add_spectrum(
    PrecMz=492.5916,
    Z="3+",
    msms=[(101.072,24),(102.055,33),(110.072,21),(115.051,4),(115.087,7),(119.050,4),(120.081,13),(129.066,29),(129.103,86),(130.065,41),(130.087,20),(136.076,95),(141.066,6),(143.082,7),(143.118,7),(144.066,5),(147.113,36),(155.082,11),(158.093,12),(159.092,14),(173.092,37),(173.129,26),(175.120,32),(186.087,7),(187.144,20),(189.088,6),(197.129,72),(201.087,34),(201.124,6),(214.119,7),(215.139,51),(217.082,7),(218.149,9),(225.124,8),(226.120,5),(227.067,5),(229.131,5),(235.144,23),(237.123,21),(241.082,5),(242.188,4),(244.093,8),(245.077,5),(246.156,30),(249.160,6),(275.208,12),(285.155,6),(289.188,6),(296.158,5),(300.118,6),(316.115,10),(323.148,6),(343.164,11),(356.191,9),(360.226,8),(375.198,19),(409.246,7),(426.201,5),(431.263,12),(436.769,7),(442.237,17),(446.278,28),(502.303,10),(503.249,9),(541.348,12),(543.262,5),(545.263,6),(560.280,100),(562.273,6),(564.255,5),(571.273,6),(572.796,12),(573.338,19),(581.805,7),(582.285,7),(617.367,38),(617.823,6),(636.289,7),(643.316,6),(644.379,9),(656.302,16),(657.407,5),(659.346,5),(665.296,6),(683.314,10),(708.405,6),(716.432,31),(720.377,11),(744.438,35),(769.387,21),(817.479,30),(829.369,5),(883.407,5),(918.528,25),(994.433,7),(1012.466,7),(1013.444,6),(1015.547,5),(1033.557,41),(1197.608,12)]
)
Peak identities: {"imm. Q": 101.072, "a1": 102.055, "y1-H2O": 129.103, "y1-NH3": 130.087, "y1": 147.113, "a2": 215.139, "b2-H2O": 225.124, "y2": 275.208, "b3-H2O": 296.158, "internal AED": 316.115, "internal VDQ": 343.164, "y7(2+)": 409.246, "y10-H2O(2+)": 572.796, "y10(2+)": 581.805, "y5": 617.367, "y6": 716.432, "y7": 817.479, "y8": 918.528, "y9-H2O": 1015.547, "y9": 1033.557}
First choice: EIAEDTTVDQVKK
Probability: 99%
Theoretical neutral mass: 1474.7515 Da
Mass error: +1.0 ppm
Share of listed intensity explained: 30%
Cleavages seen: 8 of 12
Protein match: Succinyl-CoA:3-ketoacid-coenzyme A transferase (Tb11.02.0290, Q386P1)
Location: 461-473
Taxon: Trypanosoma brucei
Order taken from the database: E1-A3, D9-V11

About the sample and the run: The origin of the sample is Trypanosoma brucei. Experimental condition: material: cells; time: bloodstream form. enzyme=trypsin. Mass spectrometer: Q Exactive. The software merged each recognised isotope cluster into one peak at charge 1.